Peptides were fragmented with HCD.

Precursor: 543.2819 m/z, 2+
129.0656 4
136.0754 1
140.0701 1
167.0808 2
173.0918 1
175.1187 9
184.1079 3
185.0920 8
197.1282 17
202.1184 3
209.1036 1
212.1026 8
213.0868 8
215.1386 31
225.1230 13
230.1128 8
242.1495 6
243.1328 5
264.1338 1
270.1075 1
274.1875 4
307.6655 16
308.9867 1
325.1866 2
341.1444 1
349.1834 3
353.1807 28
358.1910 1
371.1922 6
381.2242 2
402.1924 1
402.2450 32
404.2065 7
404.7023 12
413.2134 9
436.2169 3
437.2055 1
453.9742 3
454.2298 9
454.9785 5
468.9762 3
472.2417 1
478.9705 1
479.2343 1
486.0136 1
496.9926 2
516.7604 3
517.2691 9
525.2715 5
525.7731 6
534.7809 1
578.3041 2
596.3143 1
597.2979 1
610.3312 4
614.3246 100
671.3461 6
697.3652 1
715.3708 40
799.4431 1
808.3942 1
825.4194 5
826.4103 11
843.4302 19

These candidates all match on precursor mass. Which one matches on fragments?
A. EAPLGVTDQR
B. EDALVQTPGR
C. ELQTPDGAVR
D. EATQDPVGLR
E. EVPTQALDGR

C (ELQTPDGAVR).

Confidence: firm, 99%
Explained peaks: 129.0656 internal GA, 175.1187 y1, 185.0920 internal PD-CO, 202.1184 internal QT-CO, 212.1026 internal QT-H2O, 213.0868 internal PD, 215.1386 a2, 225.1230 b2-H2O, 230.1128 internal QT, 242.1495 internal LQ, 243.1328 b2, 270.1075 internal PDG, 274.1875 y2, 307.6655 y6 2+, 341.1444 internal PDGA, 349.1834 y7-H2O 2+, 353.1807 b3-H2O, 358.1910 y7 2+, 371.1922 b3, 402.2450 y4, 413.2134 y8-H2O 2+, 454.2298 b4-H2O, 472.2417 b4, 517.2691 y5, 596.3143 y6-H2O, 597.2979 y6-NH3, 614.3246 y6, 697.3652 y7-H2O, 715.3708 y7, 825.4194 y8-H2O, 826.4103 y8-NH3, 843.4302 y8